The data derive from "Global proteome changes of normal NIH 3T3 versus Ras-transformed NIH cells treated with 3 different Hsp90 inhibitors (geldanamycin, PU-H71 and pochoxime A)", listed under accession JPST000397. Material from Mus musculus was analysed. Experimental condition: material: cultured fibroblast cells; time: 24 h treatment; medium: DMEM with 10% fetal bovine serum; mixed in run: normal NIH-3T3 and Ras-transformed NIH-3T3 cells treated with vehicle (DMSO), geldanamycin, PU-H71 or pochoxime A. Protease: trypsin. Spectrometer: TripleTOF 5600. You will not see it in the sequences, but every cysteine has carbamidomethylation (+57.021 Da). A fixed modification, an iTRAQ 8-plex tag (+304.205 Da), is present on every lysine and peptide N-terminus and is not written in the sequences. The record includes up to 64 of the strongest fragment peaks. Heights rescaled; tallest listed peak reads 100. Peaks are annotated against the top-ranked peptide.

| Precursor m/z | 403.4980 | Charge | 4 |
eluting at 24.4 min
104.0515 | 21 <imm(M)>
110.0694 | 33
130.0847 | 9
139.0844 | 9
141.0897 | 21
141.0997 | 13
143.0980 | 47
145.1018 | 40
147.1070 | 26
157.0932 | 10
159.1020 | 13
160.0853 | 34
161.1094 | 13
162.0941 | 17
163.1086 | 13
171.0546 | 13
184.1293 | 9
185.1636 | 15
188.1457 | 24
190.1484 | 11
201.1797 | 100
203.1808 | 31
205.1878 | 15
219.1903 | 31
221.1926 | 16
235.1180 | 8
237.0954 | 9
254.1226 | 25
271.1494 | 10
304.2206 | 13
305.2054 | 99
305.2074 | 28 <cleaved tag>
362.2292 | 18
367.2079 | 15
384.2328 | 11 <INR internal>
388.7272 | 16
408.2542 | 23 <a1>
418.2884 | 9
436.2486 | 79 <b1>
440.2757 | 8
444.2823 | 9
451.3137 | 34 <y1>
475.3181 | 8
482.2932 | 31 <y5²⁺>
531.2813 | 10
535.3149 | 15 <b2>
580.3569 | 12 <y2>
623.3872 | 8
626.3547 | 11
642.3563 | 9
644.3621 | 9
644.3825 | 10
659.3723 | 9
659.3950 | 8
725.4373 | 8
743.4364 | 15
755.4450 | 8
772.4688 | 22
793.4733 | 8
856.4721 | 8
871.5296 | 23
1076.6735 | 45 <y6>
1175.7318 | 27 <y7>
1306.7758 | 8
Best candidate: MVINRLEK
Estimated confidence: probable, 95%
Elemental formula: C57[13C]14H127N19[15N]2O18S; Monoisotopic mass: 1609.9799 Da; Precursor error: -10.5 ppm; Share of listed intensity explained: 25%; Cleavages seen: 5 of 7; Precursor neutral mass: 1609.963 Da; Order taken from the database: N4-L6